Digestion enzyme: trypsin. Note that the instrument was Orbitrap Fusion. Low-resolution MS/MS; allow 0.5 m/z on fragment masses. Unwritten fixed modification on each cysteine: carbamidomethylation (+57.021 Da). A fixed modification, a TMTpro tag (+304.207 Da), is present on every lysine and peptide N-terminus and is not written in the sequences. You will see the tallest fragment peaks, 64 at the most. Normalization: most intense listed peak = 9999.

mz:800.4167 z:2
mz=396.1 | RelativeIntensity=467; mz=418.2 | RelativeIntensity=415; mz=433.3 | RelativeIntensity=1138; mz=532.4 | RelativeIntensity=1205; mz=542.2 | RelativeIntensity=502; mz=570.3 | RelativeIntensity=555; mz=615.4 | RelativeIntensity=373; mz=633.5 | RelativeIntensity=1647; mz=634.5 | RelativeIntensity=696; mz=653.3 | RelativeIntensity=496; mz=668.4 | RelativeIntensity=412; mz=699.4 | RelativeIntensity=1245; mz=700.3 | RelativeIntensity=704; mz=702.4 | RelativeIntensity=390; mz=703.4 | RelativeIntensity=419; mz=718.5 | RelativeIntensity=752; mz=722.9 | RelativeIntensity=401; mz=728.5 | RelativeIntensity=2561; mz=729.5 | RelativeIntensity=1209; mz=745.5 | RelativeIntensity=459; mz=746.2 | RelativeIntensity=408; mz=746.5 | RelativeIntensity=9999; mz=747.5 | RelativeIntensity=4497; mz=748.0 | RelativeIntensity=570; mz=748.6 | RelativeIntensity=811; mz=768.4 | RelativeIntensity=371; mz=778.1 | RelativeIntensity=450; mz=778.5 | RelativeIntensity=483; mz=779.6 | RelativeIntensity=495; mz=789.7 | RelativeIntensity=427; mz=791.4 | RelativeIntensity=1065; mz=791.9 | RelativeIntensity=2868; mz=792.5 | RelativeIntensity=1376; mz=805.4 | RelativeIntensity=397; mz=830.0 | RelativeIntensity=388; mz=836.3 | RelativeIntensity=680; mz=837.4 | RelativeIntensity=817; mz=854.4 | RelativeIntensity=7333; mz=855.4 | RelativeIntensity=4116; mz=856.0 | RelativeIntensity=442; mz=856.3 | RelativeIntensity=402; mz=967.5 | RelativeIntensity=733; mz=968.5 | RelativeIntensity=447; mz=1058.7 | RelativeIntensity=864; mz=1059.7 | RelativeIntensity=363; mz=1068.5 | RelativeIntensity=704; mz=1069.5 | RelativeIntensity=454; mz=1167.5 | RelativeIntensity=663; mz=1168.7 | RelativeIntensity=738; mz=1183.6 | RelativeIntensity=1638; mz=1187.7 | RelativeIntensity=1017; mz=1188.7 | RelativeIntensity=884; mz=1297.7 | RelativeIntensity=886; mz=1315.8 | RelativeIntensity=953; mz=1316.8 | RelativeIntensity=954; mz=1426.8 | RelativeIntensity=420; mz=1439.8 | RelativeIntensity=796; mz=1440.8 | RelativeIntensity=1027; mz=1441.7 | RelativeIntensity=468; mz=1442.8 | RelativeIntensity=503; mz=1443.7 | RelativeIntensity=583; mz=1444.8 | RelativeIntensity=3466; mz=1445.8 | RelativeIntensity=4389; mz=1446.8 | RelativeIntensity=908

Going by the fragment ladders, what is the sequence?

The neutral mass is 1598.819 Da for the 2+ precursor at m/z 800.4167.

y series | from C-terminus | start H2O + H+ (19.018):
y ion 542.2: +523.2 = an unresolved gap
y ion 854.4: +312.2 = maybe R + R
y ion 967.5: +113.1 = L/I
y ion 1068.5: +101.0 = T
Gap between the last y ion and the whole peptide (MH+): 531.3 = possibly A + R, or L/I + N, or Q + V, after taking off the terminal +304.21

From the N-terminus, the b series, with one proton (1.007) as its origin:
b1 433.3: +432.3 = Q with the terminal +304.21
b2 532.4: +99.1 = V
b3 633.5: +101.1 = T
b4 746.5: +113.0 = L/I
b ion 1058.7: +312.2 = maybe R + R
b ion 1187.7: +129.0 = E
b ion 1315.8: +128.1 = Q
b ion 1444.8: +129.0 = E
Subtracting water and the last b ion from MH+: 137.0 = H

These steps get as far as QVTL{312.2}EQEH, leaving the gaps open. L = Leu or Ile.

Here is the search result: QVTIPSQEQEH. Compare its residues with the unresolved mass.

Gap 312.2 -> PSQ (312.143)
Its calculated mass is 1598.822 Da, and the precursor gives 1598.819.

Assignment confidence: 99%
Identified fragments: 396.1: y3-NH3; 433.3: b1; 532.4: b2; 542.2: y4; 615.4: b3-H2O; 633.5: b3; 634.5: b3 13C; 653.3: y5-NH3; 718.5: a4; 728.5: b4-H2O; 746.5: b4; 747.5: b4 13C; 791.4: prec-H2O²⁺; 837.4: y7-NH3; 854.4: y7; 855.4: y7 13C; 967.5: y8; 968.5: y8 13C; 1058.7: b7; 1059.7: b7 13C; 1068.5: y9; 1069.5: y9 13C; 1187.7: b8; 1188.7: b8 13C; 1297.7: b9-H2O; 1315.8: b9; 1316.8: b9 13C; 1426.8: b10-H2O; 1444.8: b10